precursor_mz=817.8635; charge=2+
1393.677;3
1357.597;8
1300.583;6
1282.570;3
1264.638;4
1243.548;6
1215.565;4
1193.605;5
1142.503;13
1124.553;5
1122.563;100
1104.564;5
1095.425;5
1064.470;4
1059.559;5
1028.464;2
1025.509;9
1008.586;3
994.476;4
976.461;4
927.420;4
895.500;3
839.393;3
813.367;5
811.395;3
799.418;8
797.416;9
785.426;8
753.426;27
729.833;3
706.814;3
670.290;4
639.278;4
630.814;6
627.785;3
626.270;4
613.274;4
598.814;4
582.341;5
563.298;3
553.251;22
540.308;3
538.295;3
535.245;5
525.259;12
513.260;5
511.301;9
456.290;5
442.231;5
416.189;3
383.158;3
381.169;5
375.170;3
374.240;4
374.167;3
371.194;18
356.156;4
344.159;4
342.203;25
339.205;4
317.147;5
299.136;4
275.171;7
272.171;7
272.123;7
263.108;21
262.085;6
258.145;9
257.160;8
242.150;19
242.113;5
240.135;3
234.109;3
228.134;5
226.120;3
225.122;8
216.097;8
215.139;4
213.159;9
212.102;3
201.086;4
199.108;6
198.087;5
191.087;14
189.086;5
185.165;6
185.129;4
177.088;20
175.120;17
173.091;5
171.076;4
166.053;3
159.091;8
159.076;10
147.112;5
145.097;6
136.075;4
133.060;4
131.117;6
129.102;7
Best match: TAGWHPYGGTGGTGGTSA
ID confidence: 0.99
Other possibilities: none in contention
Modified residues: none; Molecular formula: C70H99N21O25; Precursor mass error: +0.2 ppm; Explained intensity: 26%; Cleavages seen: 11 of 17; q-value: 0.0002; Protein: Putative restriction endonuclease domain-containing protein (SRIMR7_20280, A0ABY3Z4K4); Protein positions: 175-192; Protein's organism: Streptomyces rimosus; Measured neutral mass: 1633.712 Da
Fragment matches: b5 at 553.25, y2 at 177.09, b12 at 1142.50, a5 at 525.26, y2-H2O at 159.08, b15 at 1357.60, int(GGT) at 216.10, imm W at 159.09, b14 at 1300.58, b13 at 1243.55, a2 at 145.10, b7 at 813.37, b2 at 173.09, b5-H2O at 535.25, int(GGT-H2O) at 198.09, y4-H2O at 317.15, int(GWH) at 381.17, b9 at 927.42, b13-H2O²⁺ at 613.27, b15-H2O²⁺ at 670.29, y13-H2O at 1064.47, imm Y at 136.08, a13 at 1215.57, int(PYGG) at 375.17, y5-H2O at 374.17, b14-H2O at 1282.57, b3-H2O at 212.10, b16²⁺ at 729.83, b4 at 416.19, b10 at 1028.46

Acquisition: The sample was obtained from Streptomyces rimosus subsp. rimosus. Digestion was done with trypsin. The instrument in this experiment was Q Exactive HF. Multiply charged fragments may be listed at their singly charged m/z, since the data were charge-deconvoluted.